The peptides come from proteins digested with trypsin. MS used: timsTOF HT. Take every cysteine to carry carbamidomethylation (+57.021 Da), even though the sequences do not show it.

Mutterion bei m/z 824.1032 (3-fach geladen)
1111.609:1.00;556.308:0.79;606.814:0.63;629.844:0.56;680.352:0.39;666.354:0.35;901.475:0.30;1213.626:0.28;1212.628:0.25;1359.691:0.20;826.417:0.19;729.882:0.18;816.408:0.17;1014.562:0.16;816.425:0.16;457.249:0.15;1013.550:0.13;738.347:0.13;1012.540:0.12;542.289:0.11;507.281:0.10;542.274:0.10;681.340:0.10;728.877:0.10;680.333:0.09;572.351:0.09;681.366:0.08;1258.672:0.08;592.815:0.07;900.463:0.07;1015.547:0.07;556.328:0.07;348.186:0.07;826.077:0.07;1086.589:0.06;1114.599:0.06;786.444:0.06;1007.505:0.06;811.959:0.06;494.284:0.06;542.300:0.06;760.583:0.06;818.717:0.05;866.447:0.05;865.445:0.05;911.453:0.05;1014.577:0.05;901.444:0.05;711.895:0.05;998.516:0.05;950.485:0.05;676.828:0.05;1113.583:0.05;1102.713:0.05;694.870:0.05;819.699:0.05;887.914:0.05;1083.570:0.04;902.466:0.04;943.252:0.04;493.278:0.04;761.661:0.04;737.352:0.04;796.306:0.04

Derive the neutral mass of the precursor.
Result 2469.288 Da; calc: (m/z − 1.00728) × 3.

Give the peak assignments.
572.351 -> y5, 786.444 -> y7 +DV, 901.475 -> y8 +D, 1014.562 -> y9 +I, 1111.609 -> y10 +P, 556.308 -> y10(2+), 1258.672 -> y11 +F, 629.844 -> y11(2+), 729.882 -> y13(2+) +AE, 348.186 -> b3 +AYL, 816.425 -> b8, 457.249 -> b9(2+) +P, 1012.540 -> b10 +V, 1083.570 -> b11 +A, 542.300 -> b11(2+), 1212.628 -> b12 +E, 606.814 -> b12(2+), 1359.691 -> b13 +F, 680.352 -> b13(2+), 728.877 -> b14(2+) +P, 1013.550 -> b10 13C, 1213.626 -> b12 13C

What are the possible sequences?
AYLKPGDAPVAEFPIDDVNVLAR, 0.99

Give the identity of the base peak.
You are looking at y10 at m/z 1111.609, which corresponds to the last 10 residues (PIDDVNVLAR), charge 1+.

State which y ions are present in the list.
y5, y7, y8, y9, y10, y11 and y13.